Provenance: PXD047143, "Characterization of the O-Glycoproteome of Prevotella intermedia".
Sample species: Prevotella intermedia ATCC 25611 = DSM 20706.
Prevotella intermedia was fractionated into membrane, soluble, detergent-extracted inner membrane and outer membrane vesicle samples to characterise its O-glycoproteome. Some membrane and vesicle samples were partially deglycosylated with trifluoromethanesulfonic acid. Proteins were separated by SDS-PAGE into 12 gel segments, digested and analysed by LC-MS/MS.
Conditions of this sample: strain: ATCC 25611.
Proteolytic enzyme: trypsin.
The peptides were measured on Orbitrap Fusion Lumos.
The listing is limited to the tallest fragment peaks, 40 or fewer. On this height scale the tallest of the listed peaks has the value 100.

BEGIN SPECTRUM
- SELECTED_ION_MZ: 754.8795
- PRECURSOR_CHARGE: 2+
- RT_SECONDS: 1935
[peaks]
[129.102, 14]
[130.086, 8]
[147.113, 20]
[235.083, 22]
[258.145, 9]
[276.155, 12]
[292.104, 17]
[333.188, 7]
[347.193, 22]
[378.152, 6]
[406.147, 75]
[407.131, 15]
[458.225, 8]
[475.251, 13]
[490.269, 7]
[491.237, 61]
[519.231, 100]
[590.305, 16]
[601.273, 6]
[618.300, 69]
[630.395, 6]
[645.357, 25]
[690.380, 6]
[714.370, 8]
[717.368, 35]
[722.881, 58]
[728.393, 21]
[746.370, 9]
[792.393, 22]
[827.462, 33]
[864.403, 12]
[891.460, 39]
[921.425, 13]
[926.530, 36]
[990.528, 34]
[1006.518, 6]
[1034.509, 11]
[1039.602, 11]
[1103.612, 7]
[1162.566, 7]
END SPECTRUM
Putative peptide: HN(-17.03)GNIVVM(+15.99)GLQAEK (0.70)
Observed mass: 1507.744 Da
Peak annotations: 519.23 (b5) | 406.15 (b4) | 618.30 (b6) | 491.24 (a5) | 722.88 (precursor-CH4SO^2+) | 891.46 (y8) | 926.53 (y9-CH4SO) | 717.37 (b7) | 990.53 (y9) | 827.46 (y8-CH4SO) | 645.36 (y6) | 235.08 (b2) | 792.39 (y7) | 347.19 (y3) | 728.39 (y7-CH4SO) | 147.11 (y1) | 292.10 (b3) | 590.31 (a6) | 129.10 (y1-H2O) | 475.25 (y4) | 921.43 (b9) | 864.40 (b8) | 276.16 (y2) | 1034.51 (b10) | 258.15 (y2-H2O) | 746.37 (precursor-NH3^2+) | 458.23 (y4-NH3) | 130.09 (y1-NH3) | 1162.57 (b11) | 1103.61 (y10) | 1006.52 (a10) | 378.15 (a4) | 601.27 (b6-NH3)